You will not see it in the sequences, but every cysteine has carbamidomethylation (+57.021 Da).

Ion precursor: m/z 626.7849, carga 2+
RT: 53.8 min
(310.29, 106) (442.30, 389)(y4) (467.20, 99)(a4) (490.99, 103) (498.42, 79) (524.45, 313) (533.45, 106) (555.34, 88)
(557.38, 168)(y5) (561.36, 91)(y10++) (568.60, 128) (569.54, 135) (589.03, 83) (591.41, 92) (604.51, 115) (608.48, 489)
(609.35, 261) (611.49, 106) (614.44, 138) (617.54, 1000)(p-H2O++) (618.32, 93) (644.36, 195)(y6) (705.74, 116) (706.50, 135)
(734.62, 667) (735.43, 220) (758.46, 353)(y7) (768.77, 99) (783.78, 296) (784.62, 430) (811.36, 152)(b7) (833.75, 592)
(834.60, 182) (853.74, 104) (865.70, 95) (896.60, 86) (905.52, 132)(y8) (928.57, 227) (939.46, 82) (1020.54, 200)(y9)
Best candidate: MTDFNSDPAVR
Confidence: confident, 99%
Modifications: none
Theoretical neutral mass: 1251.5554 Da
Matched intensity: 33%
Cleavages seen: 7 of 10
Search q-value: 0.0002
Source protein: GTPase Obg (obg, A6QHI6)
Protein positions: 383-393
Species: Staphylococcus aureus
Observed mass: 1251.555 Da
Order not fixed by the main ion series: P8-R11

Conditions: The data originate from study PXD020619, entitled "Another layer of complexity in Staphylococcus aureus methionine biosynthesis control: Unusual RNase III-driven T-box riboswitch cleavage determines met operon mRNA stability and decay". Origin (species): Staphylococcus aureus subsp. aureus str. Newman. Digestion enzyme: trypsin. Fragmentation was carried out by CID. The fragment scans are low resolution (about ±0.5 m/z).